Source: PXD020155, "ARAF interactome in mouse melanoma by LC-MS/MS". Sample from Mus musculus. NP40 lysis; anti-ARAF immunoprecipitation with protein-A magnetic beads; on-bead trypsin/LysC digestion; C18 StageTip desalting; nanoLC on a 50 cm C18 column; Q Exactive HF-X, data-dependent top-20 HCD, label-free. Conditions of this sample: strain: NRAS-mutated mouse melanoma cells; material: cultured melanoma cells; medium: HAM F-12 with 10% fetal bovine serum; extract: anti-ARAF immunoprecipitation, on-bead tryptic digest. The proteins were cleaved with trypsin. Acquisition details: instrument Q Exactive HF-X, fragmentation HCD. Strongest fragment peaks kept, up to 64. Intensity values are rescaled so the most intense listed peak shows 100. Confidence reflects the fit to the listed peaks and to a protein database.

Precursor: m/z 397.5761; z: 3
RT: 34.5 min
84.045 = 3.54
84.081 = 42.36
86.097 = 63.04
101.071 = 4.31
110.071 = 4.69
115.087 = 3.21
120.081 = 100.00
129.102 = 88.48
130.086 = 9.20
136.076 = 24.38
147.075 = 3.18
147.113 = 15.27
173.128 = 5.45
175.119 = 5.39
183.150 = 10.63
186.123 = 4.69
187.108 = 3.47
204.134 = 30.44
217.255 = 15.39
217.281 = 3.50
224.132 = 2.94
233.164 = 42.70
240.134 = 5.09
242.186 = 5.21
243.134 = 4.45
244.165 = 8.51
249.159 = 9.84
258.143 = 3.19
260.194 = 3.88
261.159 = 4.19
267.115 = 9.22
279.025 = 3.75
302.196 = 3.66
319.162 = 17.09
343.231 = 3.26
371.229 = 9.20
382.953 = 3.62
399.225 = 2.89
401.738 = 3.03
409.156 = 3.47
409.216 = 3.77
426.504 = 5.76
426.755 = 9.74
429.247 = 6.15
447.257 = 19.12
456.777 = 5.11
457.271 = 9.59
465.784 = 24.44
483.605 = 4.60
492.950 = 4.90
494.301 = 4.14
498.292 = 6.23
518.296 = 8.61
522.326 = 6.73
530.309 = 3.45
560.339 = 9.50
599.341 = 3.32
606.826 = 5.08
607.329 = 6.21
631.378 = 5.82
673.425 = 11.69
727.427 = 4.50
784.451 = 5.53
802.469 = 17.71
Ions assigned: immonium E-H2O (84.045) | immonium K-NH3 (84.081) | immonium L/I (86.097) | immonium F (120.081) | y1-H2O (129.102) | y1-NH3 (130.086) | y1 (147.113) | b3-H2O(2+) (186.123) | y2-NH3 (187.108) | y2 (204.134) | y4(2+) (224.132) | a2 (233.164) | internal KE-H2O (240.134) | internal IK (242.186) | internal EL (243.134) | internal KE (258.143) | b2 (261.159) | y3 (319.162) | internal IKE (371.229) | y7(2+) (401.738) | y4-H2O (429.247) | y4 (447.257) | y8-H2O(2+) (456.777) | y8-NH3(2+) (457.271) | y8(2+) (465.784) | b8(2+) (494.301) | b4 (518.296) | y9(2+) (522.326) | y5 (560.339) | b5 (631.378) | y6 (673.425) | y7-H2O (784.451) | y7 (802.469)
Shortlist:
1) FIKELIKDGK, probability 0.99
Modified residues: none
Elemental formula: C56H95N13O15
Monoisotopic mass: 1189.7071 Da
Precursor error: -0.5 ppm
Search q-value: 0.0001
Neutral mass: 1189.706 Da
Residues the ladder does not order: none